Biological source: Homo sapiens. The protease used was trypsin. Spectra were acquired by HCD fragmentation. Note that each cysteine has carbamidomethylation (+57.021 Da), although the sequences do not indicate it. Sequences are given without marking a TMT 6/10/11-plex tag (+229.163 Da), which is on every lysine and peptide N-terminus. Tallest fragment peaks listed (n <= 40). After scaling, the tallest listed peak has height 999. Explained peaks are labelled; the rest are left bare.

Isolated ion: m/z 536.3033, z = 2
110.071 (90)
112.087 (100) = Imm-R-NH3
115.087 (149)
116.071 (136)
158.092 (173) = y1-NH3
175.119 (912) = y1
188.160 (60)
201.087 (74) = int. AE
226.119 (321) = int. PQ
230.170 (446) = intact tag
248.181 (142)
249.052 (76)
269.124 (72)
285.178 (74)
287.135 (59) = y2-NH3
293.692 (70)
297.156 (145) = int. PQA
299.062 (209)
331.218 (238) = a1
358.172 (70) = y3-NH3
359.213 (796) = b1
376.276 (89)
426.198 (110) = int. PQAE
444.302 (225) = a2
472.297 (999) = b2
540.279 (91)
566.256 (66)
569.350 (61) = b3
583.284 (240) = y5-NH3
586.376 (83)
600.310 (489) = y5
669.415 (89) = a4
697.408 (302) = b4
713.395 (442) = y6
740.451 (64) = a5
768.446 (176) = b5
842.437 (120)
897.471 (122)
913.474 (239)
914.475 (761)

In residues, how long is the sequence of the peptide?
The peptide has 7 residues.

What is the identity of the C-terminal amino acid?
Arginine (R)

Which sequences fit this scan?
- EIPQAER (confidence 0.99)

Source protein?
Catenin delta-1 (CTNND1, O60716), residues 593 to 599.

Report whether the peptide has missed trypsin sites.
There are none.

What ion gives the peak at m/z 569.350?
m/z 569.350 corresponds to b3, i.e. the first 3 residues (EIP), charge 1+.

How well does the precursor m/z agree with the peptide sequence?
Referenced to the computed m/z of 536.3034, the error is -0.2 ppm.